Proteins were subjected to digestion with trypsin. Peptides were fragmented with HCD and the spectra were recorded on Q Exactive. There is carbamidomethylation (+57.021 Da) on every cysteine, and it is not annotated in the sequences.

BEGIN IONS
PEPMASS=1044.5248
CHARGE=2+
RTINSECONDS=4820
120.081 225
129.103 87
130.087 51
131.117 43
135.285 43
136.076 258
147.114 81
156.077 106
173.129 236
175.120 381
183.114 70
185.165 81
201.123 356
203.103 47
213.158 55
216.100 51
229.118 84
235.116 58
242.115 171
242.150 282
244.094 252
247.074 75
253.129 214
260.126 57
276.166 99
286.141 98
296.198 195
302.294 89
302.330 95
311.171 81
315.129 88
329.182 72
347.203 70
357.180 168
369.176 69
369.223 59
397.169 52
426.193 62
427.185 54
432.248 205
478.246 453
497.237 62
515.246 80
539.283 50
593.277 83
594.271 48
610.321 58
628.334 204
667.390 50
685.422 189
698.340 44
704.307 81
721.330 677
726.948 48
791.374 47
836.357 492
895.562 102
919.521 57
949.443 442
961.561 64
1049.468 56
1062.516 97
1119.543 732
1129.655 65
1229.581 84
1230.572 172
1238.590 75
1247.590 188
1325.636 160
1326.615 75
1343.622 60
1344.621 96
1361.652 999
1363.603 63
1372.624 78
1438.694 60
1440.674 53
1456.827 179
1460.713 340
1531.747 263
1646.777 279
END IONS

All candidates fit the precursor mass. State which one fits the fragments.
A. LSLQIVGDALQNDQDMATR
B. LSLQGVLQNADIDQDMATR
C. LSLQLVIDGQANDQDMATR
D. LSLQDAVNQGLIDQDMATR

LSLQDAVNQGLIDQDMATR, labeled D. Matched b and y ions by option: 9 for A, 10 for B, 9 for C and 17 for D.

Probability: 0.99
Peak annotations:
y12	1361.652
y10	1119.543
y6	721.330
y7	836.357
y4	478.246
y8	949.443
y1	175.120
b2	201.123
y13	1460.713
int. LQ	242.150
y15	1646.777
y14	1531.747
int. QD	244.094
a2	173.129
b6	628.334
b3-H2O	296.198
y11	1247.590
y11-NH3	1230.572
y2	276.166
int. DAV	286.141
y9	1062.516
y12-NH3	1344.621
int. QDA	315.129
int. ID	229.118
y11-H2O	1229.581
y5	593.277
y6-NH3	704.307
int. SLQ-H2O	311.171
int. DM	247.074
int. SLQ	329.182
b2-H2O	183.114
y3	347.203
y12-H2O	1343.622
b6-H2O	610.321
b5-H2O	539.283